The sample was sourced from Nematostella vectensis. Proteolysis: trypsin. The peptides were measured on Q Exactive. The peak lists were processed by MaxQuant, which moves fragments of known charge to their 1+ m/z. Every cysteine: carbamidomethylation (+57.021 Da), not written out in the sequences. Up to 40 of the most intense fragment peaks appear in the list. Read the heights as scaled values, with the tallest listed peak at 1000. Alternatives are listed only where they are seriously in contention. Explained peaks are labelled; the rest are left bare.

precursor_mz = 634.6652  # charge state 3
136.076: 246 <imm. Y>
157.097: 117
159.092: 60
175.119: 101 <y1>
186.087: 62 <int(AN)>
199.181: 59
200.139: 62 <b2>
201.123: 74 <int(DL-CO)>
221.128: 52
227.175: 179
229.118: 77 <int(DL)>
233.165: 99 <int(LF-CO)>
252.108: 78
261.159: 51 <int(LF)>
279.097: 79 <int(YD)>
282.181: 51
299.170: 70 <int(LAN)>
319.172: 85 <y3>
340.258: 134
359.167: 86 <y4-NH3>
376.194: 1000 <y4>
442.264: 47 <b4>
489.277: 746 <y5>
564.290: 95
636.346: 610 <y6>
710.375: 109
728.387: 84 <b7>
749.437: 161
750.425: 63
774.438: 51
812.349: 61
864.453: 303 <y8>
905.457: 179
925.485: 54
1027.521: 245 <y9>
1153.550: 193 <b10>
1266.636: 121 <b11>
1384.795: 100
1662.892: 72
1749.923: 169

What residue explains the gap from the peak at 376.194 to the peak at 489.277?
Gap: 113.083 | Match: leucine or isoleucine (L/I) | Residue mass: 113.084

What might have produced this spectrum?
AKELANTFYDLFLGGSR (99%)

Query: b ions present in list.
b2, b4, b7, b10 and b11.

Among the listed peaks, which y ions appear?
y1, y3, y4, y5, y6, y8 and y9.

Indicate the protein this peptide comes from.
GH18 domain-containing protein (NEMVEDRAFT_v1g129669, A7SSA8), residues 67 to 83.

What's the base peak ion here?
m/z 376.194 is due to y4, that is, the last 4 residues (GGSR), charge 1+.